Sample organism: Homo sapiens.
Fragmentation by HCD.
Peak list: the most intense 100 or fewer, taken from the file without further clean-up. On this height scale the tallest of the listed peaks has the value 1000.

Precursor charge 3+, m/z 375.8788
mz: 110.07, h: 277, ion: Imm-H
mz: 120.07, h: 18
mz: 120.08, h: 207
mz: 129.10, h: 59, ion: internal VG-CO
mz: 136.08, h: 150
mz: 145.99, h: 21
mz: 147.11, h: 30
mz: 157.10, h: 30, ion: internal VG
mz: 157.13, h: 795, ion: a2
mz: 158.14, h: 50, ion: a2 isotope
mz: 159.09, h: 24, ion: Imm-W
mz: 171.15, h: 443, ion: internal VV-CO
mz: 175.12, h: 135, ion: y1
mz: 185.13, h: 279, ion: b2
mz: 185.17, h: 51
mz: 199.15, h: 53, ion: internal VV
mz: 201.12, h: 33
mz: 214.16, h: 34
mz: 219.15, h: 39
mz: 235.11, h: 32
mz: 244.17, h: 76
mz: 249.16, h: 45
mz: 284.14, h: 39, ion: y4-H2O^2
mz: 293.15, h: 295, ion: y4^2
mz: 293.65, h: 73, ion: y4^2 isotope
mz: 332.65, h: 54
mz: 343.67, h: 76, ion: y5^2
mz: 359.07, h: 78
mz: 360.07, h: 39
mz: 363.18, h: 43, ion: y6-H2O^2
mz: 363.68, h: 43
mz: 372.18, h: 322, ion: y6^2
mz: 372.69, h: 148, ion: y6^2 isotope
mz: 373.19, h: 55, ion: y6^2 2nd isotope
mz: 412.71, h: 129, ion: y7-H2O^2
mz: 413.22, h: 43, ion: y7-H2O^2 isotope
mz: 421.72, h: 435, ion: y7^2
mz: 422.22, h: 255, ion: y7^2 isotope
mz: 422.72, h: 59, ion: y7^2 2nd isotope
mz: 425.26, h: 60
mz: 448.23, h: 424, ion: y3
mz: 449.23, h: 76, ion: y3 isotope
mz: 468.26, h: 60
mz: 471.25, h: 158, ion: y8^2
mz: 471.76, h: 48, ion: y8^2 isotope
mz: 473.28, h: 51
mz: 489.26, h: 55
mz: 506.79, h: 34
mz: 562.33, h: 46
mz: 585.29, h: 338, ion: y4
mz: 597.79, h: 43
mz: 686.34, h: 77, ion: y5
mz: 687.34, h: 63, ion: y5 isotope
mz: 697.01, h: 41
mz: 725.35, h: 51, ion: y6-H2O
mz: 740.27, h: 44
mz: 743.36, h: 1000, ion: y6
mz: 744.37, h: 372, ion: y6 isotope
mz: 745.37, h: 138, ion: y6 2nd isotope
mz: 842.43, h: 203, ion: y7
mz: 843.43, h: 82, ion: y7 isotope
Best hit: ALVVGTHSWR
Assignment confidence: 0.99
Molecular formula: C51H80N16O13
Monoisotopic mass: 1124.6091 Da
Mass error: +4.9 ppm
Cleavages seen: 7 of 9
Measured neutral mass: 1124.615 Da
Residues the ladder does not order: A1-L2, S8-W9